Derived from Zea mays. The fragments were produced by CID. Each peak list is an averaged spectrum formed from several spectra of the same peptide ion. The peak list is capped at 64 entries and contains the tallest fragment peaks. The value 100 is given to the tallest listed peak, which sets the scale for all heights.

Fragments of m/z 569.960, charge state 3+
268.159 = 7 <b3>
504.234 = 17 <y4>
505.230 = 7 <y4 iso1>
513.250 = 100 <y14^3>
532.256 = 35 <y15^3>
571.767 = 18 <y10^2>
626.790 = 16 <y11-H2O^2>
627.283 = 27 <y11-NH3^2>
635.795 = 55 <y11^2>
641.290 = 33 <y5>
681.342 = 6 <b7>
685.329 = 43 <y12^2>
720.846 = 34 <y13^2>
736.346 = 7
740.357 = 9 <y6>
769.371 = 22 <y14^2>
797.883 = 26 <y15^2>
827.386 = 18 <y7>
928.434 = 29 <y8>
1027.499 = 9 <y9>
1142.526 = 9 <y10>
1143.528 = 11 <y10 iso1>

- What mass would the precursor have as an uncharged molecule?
  The expression (m/z − 1.00728) × 3 evaluates to 1706.858 Da.

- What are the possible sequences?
  LGPAVQDVTSVHEAER
Match probability: 99%